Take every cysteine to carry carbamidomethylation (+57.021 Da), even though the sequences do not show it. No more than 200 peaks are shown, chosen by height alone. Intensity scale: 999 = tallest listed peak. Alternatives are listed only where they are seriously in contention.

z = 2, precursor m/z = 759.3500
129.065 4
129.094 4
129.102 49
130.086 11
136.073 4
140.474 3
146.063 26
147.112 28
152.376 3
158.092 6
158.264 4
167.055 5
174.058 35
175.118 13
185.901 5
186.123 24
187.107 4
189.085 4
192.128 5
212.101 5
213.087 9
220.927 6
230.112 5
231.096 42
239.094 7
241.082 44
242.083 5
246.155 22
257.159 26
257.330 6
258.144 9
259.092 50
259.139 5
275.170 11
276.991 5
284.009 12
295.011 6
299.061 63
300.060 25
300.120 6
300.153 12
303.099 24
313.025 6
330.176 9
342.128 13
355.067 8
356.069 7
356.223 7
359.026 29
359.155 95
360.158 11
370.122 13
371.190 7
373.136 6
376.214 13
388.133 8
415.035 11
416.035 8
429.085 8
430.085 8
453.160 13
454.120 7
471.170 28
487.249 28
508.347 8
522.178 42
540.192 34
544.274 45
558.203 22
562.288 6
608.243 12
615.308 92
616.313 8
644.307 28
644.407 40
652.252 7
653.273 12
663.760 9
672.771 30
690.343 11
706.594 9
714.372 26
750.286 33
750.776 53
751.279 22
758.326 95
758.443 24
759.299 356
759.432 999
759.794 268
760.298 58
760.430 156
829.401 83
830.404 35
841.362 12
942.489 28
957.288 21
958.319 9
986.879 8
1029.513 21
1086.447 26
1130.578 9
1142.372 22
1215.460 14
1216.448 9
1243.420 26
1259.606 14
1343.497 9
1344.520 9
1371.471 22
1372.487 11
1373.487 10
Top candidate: EEETSIDVAGKPNE (very high)
Modifications: none; Chemical formula: C62H100N16O28; Mass error: -2.5 ppm; Explained intensity: 19%; Backbone bonds with an ion: 10 of 13
Peak assignments:
m/z 359.155: y3
m/z 615.308: y6
m/z 829.401: y8
m/z 259.092: b2
m/z 544.274: y5
m/z 241.082: b2-H2O
m/z 231.096: a2
m/z 830.404: y8 isotope
m/z 471.170: b4-H2O
m/z 942.489: y9
m/z 487.249: y4
m/z 257.159: internal AGK
m/z 714.372: y7
m/z 558.203: b5-H2O
m/z 1029.513: y10
m/z 1259.606: y12
m/z 342.128: y3-NH3
m/z 370.122: b3-H2O
m/z 360.158: y3 isotope
m/z 616.313: y6 isotope
m/z 388.133: b3
m/z 242.083: b2-H2O isotope

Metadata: Taxon: Homo sapiens. Fragmentation was carried out by HCD.